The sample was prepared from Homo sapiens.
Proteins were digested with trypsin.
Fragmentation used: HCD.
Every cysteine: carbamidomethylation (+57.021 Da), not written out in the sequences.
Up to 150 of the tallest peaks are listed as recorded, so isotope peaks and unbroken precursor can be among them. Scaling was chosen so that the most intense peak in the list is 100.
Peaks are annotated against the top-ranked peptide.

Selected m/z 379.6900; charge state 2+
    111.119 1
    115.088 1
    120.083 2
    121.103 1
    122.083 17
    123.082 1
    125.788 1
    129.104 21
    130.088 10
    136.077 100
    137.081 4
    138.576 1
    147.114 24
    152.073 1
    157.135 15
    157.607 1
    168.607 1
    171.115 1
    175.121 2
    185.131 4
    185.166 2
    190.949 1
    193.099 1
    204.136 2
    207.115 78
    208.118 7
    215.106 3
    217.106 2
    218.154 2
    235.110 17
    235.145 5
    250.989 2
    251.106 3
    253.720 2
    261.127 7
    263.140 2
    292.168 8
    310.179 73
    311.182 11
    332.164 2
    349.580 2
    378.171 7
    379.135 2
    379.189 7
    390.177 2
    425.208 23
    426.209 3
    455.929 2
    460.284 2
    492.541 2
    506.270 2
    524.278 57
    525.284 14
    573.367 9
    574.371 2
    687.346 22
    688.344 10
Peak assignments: 147.114 y1 +K | 310.179 y2 +Y | 425.208 y3 +D | 524.278 y4 +V | 687.346 y5 +Y | 235.110 b2 +AY | 129.104 y1-H2O | 130.088 y1-NH3 | 292.168 y2-H2O | 506.270 y4-H2O | 207.115 a2 | 215.106 int(VD) | 235.145 int(YV-CO) | 263.140 int(YV) | 378.171 int(YVD) | 136.077 imm Y | 137.081 imm Y 13C | 208.118 a2 13C | 311.182 y2 13C | 426.209 y3 13C | 525.284 y4 13C | 688.344 y5 13C
Candidates, best first:
  AYVDYK [90%]
Theoretical neutral mass: 757.3647 Da
Precursor mass error: +1.0 ppm
Intensity explained: 83%
Neutral mass: 757.365 Da
Stretches of unproven order: none